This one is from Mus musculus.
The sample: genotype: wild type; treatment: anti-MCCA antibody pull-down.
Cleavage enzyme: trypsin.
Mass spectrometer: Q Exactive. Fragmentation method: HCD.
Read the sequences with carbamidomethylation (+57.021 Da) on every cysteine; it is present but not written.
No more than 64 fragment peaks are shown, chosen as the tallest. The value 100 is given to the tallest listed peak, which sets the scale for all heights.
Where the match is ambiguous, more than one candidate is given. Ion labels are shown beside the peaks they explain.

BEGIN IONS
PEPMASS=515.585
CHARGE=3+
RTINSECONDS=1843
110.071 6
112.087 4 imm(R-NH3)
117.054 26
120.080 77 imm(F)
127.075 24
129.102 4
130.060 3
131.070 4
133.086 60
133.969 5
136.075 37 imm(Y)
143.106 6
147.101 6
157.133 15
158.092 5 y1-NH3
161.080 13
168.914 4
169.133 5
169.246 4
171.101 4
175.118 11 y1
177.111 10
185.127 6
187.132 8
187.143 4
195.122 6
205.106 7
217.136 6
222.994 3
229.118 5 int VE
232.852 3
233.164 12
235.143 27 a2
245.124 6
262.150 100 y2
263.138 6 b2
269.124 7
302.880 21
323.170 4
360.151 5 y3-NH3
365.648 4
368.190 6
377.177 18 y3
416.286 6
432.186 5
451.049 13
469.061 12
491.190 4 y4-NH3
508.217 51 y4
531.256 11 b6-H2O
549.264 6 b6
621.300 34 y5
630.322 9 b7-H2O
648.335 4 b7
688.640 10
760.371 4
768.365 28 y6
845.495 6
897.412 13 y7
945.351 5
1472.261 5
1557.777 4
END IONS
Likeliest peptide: YVGAGTVEFIMDSR 0.99
Modified residues: none; Formula: C68H105N17O22S; Bond coverage: 9 of 13; Protein's organism: Mus musculus; Order taken from the database: Y1-V2, G3-T6